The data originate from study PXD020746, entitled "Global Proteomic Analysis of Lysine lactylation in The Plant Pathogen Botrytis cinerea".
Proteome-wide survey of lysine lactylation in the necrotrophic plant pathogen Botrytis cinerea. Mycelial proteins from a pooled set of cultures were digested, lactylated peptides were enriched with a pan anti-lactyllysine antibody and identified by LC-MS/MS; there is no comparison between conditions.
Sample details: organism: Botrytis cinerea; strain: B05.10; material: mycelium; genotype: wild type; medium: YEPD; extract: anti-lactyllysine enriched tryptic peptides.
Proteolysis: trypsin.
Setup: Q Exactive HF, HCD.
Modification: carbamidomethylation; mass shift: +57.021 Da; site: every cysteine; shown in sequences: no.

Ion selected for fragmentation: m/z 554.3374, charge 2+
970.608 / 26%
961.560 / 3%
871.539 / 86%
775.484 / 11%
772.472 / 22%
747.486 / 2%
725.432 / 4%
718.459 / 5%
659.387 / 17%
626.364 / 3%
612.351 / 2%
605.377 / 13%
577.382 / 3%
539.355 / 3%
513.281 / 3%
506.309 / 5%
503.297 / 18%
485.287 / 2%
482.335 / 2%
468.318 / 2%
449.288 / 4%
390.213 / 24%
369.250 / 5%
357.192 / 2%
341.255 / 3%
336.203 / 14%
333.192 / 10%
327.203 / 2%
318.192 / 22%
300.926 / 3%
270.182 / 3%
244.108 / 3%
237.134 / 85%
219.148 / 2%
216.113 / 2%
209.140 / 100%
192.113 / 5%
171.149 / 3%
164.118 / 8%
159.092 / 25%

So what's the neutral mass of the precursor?
Result 1106.660 Da; calc: (m/z − 1.00728) × 2.

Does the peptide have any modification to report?
None.

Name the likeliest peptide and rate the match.
HVVLGVIGWK (confidence 99%)

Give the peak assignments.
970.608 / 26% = y9
961.560 / 3% = b9
871.539 / 86% = y8
775.484 / 11% = b8
772.472 / 22% = y7
747.486 / 2% = a8
725.432 / 4% = none
718.459 / 5% = b7
659.387 / 17% = y6
626.364 / 3% = none
612.351 / 2% = none
605.377 / 13% = b6
577.382 / 3% = a6
539.355 / 3% = none
513.281 / 3% = none
506.309 / 5% = b5
503.297 / 18% = y4
485.287 / 2% = y4-H2O
482.335 / 2% = none
468.318 / 2% = none
449.288 / 4% = b4
390.213 / 24% = y3
369.250 / 5% = int(VVLG)
357.192 / 2% = int(IGW)
341.255 / 3% = none
336.203 / 14% = b3
333.192 / 10% = y2
327.203 / 2% = int(GVIG)
318.192 / 22% = b3-H2O
300.926 / 3% = none
270.182 / 3% = int(VLG)
244.108 / 3% = int(GW)
237.134 / 85% = b2
219.148 / 2% = none
216.113 / 2% = int(GW-CO)
209.140 / 100% = a2
192.113 / 5% = none
171.149 / 3% = none
164.118 / 8% = none
159.092 / 25% = Imm-W

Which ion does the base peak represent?
The peak at m/z 209.140 is assigned to a2, which represents the first 2 residues (HV), charge 1+, minus CO.

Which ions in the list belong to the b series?
b2, b3, b4, b5, b6, b7, b8 and b9.

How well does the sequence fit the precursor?
m/z calculated: 554.3373. Resulting error: +0.2 ppm.

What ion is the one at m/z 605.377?
Ion: b6. m/z: 605.377. Corresponds to the first 6 residues (HVVLGV), charge 1+.